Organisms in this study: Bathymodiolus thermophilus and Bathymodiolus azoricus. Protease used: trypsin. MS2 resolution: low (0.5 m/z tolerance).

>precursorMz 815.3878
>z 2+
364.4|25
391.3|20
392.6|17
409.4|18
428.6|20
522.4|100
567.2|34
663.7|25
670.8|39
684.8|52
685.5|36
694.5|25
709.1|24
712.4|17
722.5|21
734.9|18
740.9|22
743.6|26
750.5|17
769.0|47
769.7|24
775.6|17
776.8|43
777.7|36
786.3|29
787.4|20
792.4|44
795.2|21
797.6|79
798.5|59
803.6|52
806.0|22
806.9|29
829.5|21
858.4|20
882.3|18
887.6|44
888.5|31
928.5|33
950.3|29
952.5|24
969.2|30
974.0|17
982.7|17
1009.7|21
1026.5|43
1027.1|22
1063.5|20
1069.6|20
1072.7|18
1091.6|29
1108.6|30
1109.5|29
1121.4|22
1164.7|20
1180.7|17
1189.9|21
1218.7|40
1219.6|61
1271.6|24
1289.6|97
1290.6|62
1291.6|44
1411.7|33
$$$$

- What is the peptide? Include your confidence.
  LNIADDTTTYLM[+15.9949]DK - 0.99

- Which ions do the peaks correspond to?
  409.4 y3, 522.4 y4, 685.5 y5, 887.6 y7, 1218.7 y10, 1289.6 y11, 743.6 b7, 1108.6 b10, 391.3 y3-H2O, 1271.6 y11-H2O, 928.5 b9-NH3, 1091.6 b10-NH3, 888.5 y7+i, 1290.6 y11+i

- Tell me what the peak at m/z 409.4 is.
  Peak m/z 409.4 -> y3: the last 3 residues (MDK), charge 1+.